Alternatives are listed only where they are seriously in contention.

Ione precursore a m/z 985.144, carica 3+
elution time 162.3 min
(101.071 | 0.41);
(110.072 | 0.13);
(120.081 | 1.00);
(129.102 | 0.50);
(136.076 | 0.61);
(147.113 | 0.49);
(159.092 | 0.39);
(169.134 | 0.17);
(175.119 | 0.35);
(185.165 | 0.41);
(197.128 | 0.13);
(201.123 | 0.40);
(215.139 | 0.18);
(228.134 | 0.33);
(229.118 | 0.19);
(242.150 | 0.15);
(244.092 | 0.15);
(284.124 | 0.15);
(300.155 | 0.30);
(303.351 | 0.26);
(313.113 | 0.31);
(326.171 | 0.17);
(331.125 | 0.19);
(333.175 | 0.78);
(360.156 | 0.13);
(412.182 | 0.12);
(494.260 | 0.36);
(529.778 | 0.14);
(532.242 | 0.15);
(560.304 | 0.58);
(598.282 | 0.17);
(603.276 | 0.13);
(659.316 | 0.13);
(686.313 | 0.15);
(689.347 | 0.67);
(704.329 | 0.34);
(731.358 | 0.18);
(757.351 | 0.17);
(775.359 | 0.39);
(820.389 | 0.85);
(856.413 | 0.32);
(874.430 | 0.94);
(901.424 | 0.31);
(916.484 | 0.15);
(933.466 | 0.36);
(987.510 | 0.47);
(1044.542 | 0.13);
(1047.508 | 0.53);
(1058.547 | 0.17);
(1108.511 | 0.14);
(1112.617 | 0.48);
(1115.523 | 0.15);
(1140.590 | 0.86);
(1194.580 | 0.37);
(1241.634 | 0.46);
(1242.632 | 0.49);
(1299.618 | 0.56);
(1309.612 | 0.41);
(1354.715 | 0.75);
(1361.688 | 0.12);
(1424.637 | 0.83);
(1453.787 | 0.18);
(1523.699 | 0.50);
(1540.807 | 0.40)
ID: PDFTATAVLADGQIVEDFNLM(+15.99)ENLGEK (prob. 90%)
Modifications: oxidation on M21
Theoretical neutral mass: 2952.4063 Da
Share of listed intensity explained: 27%
Neutral mass: 2952.410 Da
Fragment matches: 101.071 -> imm Q | 120.081 -> imm F | 129.102 -> y1-H2O | 147.113 -> y1 | 244.092 -> int(ADG) | 300.155 -> int(LAD) | 333.175 -> y3 | 360.156 -> b3 | 532.242 -> b5 | 560.304 -> y5 | 686.313 -> b7-H2O | 689.347 -> y6 | 704.329 -> b7 | 916.484 -> b9 | 987.510 -> b10

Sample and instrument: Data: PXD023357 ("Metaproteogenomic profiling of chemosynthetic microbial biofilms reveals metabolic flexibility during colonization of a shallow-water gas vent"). Proteolysis: trypsin.